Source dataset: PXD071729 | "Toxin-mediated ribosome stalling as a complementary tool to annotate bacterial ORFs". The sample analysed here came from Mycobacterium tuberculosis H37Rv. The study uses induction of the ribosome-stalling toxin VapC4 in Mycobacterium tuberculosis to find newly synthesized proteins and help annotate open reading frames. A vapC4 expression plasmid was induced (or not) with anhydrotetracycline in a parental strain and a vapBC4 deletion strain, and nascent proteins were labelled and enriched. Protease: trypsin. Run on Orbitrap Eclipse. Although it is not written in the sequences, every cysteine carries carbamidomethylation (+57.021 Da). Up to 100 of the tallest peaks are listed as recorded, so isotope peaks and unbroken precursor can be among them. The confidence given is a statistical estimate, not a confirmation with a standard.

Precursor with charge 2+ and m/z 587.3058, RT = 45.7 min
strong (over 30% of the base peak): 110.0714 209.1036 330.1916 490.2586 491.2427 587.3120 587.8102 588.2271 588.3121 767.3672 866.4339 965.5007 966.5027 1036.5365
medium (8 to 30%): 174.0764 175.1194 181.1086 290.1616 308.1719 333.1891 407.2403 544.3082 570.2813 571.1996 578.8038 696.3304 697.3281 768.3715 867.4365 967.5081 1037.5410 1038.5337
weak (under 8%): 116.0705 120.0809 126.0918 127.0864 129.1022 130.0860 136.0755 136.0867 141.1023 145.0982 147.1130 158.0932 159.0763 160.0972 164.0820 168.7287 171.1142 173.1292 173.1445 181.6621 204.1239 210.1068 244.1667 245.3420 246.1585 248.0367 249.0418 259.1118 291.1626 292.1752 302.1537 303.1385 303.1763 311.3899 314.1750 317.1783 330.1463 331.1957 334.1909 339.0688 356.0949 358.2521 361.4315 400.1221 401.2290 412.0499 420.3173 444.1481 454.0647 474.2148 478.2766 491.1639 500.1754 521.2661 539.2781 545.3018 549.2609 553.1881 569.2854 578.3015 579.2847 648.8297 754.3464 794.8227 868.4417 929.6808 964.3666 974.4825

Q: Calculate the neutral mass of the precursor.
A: The value is 1172.597 Da, the product of (m/z − 1.00728) and 2.

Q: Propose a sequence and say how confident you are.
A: HAVVAFTDSAR
Confidence: 0.99
Runners-up: nothing close

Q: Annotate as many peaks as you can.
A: 110.0714 -> H immonium, 120.0809 -> F immonium, 158.0932 -> y1-NH3, 159.0763 -> internal-SA, 171.1142 -> internal-AV, 175.1194 -> y1, 181.1086 -> a2, 209.1036 -> b2, 210.1068 -> b2 isotope, 246.1585 -> y2, 290.1616 -> b3-H2O, 291.1626 -> b3-H2O isotope, 308.1719 -> b3, 333.1891 -> y3, 334.1909 -> y3 isotope, 407.2403 -> b4, 478.2766 -> b5, 491.2427 -> b10-H2O++, 549.2609 -> y5, 578.3015 -> parent-H2O++, 578.8038 -> parent-H2O++ isotope, 696.3304 -> y6, 697.3281 -> y6 isotope, 767.3672 -> y7, 768.3715 -> y7 isotope, 866.4339 -> y8, 867.4365 -> y8 isotope, 868.4417 -> y8 2nd isotope, 965.5007 -> y9, 966.5027 -> y9 isotope, 967.5081 -> y9 2nd isotope, 1036.5365 -> y10, 1037.5410 -> y10 isotope

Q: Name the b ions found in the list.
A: b2, b3, b4 and b5.

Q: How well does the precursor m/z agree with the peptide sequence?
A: Calculated m/z: 587.3042; error: +2.7 ppm.